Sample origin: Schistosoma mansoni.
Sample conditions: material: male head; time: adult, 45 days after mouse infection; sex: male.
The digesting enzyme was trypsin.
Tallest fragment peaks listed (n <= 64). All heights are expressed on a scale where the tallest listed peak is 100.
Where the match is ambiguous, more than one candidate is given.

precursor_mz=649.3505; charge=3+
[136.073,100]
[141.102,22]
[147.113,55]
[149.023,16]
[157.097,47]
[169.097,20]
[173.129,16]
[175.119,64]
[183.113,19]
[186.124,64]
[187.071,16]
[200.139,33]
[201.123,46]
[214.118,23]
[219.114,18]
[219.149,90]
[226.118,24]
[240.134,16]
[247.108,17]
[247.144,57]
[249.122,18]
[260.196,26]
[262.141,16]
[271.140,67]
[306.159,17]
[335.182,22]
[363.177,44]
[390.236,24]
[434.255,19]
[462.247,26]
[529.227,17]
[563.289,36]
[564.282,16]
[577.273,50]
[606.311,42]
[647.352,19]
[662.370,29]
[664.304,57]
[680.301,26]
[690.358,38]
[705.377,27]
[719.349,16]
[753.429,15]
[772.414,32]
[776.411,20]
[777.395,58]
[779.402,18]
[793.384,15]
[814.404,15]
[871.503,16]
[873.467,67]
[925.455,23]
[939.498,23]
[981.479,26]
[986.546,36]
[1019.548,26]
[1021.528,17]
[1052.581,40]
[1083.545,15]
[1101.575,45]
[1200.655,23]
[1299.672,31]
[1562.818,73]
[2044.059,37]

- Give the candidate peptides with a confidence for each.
  GVNLPGAHVDLPAVSEKDK
Probability correct: 99%
Lower-ranked matches: none in contention

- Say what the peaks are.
  147.113 → y1
157.097 → b2
226.118 → internal-PGA
262.141 → y2
271.140 → b3
363.177 → internal-PGAH
390.236 → y3
462.247 → internal-PGAHV
606.311 → y5
705.377 → y6
776.411 → y7
873.467 → y8
986.546 → y9
1101.575 → y10
1200.655 → y11
1562.818 → y15
Looks chimeric with: EGQGFISAAEMR (2+), giving y1 175.119, b2 187.071, y2 306.159, y5 577.273, y6 664.304, y7 777.395, y9 981.479